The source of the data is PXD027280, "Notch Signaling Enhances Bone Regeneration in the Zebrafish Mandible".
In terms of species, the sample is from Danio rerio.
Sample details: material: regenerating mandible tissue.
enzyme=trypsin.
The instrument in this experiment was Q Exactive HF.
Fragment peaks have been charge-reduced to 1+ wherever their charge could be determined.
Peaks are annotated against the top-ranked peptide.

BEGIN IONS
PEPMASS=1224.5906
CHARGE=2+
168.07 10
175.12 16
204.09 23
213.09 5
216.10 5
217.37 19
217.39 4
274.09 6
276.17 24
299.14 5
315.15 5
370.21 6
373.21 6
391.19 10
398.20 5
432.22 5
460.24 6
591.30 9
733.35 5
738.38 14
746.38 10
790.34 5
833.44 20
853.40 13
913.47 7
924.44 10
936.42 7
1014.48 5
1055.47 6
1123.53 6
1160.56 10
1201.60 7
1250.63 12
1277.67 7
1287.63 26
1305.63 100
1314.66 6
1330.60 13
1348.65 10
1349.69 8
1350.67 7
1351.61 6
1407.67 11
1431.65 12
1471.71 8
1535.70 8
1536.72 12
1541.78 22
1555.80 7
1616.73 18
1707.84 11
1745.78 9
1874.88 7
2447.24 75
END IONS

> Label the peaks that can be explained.
175.12: y1 | 276.17: y2 | 391.19: y3 | 591.30: y5 | 738.38: y6 | 853.40: y7 | 924.44: y8 | 1055.47: y9 | 1330.60: y11 | 1431.65: y12 | 1616.73: y14 | 1745.78: y15

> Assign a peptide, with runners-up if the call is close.
VFGTGLQEGQTFQMADFTVDTR
Estimated confidence: strong

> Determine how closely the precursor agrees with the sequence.
Calculated m/z 1224.5786 implies an error of +9.8 ppm.

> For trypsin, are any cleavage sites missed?
No.

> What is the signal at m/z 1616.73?
You are looking at y14 at m/z 1616.73, which corresponds to the last 14 residues (GQTFQMADFTVDTR), charge 1+.